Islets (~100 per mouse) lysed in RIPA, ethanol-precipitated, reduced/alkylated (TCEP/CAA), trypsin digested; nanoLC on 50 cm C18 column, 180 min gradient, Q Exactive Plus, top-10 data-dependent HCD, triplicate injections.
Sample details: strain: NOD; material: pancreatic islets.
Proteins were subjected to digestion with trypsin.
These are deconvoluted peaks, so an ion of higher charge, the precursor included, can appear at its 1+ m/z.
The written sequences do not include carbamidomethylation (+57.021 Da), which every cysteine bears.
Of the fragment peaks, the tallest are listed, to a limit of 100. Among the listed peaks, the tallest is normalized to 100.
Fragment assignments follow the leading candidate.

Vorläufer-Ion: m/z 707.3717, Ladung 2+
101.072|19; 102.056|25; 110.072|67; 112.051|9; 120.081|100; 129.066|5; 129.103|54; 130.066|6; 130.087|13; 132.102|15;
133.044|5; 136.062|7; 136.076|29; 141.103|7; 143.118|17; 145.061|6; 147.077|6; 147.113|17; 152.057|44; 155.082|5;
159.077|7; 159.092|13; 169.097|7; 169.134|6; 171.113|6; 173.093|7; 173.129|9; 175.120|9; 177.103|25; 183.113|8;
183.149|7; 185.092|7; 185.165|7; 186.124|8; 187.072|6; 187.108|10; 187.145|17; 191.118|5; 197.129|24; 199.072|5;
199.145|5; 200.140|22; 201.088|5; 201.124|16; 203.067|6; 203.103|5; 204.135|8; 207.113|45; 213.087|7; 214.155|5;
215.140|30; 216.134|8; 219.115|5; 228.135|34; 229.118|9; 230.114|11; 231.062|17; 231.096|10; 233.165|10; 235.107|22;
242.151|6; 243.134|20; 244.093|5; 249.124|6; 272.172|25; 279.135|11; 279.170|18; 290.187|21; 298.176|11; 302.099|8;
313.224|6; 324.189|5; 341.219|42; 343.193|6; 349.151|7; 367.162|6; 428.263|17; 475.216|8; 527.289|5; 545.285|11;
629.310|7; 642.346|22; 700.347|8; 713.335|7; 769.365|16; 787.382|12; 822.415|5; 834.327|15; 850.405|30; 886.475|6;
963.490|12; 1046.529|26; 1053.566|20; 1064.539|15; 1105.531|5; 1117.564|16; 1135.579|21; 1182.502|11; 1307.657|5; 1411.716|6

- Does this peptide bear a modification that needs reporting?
  No modification to report.

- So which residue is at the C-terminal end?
  L/I (leucine or isoleucine).

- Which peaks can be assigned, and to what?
  132.102 (y1 +L), 279.170 (y2 +F), 231.062 (b2 +DD), 302.099 (b3 +A), 850.405 (b8), 963.490 (b9 +L), 1064.539 (b10 +T), 1135.579 (b11 +A), 1046.529 (b10-H2O), 1117.564 (b11-H2O), 203.067 (a2), 822.415 (a8), 110.072 (imm H), 120.081 (imm F)

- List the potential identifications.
  DDASKPVHLTAFL (confident)

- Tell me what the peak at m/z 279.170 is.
  It is y2 at m/z 279.170: the last 2 residues (FL), charge 1+.

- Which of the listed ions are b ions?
  b2, b3, b8, b9, b10 and b11.

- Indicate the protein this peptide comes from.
  Large ribosomal subunit protein uL3 (Rpl3, P27659), residues 35 to 47.

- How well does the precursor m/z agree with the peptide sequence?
  That is an error of -0.8 ppm, since the calculated m/z is 707.3723.